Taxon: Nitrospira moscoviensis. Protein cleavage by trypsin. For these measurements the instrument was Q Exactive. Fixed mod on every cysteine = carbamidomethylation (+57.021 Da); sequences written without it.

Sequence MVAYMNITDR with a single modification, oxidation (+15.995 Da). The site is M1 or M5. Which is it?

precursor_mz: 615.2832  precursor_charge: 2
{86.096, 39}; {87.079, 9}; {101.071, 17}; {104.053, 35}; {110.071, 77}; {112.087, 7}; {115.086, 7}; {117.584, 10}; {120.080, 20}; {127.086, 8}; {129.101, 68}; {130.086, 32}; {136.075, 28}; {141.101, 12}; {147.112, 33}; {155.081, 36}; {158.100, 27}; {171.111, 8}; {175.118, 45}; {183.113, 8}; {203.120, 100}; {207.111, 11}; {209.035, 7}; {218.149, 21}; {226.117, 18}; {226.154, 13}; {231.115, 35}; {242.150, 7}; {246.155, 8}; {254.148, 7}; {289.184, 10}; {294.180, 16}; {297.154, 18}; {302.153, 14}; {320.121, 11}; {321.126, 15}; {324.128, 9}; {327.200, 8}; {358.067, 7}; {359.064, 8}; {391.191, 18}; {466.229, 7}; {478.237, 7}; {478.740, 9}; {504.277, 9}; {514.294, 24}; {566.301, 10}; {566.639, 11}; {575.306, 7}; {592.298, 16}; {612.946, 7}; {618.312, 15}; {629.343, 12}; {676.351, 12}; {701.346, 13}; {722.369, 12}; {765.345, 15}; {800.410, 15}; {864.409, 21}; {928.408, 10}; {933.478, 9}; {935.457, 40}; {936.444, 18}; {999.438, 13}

The assignment to M5 agrees with b2 at 231.115, b3 at 302.153 and y6 at 765.345, while the assignment to M1 does not. The modification is placed on M5, which gives MVAYM[+15.9949]NITDR.

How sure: secure, 99%
Fragment annotation: 86.096 Imm-L/I, 104.053 Imm-M, 112.087 Imm-R-NH3, 136.075 Imm-Y, 175.118 y1, 203.120 a2, 231.115 b2, 302.153 b3, 391.191 y3, 504.277 y4, 618.312 y5, 765.345 y6, 928.408 y7, 935.457 y8-CH4SO, 999.438 y8